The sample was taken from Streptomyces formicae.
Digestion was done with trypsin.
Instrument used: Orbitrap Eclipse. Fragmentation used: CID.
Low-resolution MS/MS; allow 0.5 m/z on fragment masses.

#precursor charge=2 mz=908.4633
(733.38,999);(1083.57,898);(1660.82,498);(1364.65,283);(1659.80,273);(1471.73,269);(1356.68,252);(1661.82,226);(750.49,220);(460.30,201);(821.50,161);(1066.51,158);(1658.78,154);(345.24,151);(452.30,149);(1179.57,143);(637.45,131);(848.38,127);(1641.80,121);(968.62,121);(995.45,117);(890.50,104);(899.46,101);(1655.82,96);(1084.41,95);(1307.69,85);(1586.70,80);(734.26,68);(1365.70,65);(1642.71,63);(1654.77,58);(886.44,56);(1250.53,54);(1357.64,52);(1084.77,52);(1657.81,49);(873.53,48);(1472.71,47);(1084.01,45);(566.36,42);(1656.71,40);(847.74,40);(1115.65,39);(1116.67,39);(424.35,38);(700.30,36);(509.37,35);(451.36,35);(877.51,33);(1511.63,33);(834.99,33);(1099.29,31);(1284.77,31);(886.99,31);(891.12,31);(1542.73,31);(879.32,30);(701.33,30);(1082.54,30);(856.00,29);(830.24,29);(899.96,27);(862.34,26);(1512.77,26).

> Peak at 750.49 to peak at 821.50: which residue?
Here the gap is 71.01, a match for alanine (A) with its residue mass of 71.04.

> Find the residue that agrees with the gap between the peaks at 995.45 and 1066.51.
Gap 71.06: alanine (A), residue mass 71.04.

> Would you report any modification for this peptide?
Affirmative: a TMTpro tag on the N-terminus.

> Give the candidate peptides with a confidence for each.
1) [+304.2071]-FGGALAFDGTDDAVR (confident)

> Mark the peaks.
345.24 y3; 424.35 a1; 452.30 b1; 460.30 y4; 509.37 b2; 566.36 b3; 637.45 b4; 733.38 y7; 734.26 y7 M+1; 750.49 b5; 821.50 b6; 848.38 y8; 899.46 precursor-H2O²⁺; 968.62 b7; 995.45 y9; 1066.51 y10; 1083.57 b8; 1179.57 y11; 1250.53 y12; 1307.69 y13; 1356.68 b11; 1357.64 b11 M+1; 1364.65 y14; 1365.70 y14 M+1; 1471.73 b12; 1472.71 b12 M+1; 1542.73 b13; 1641.80 b14; 1642.71 b14 M+1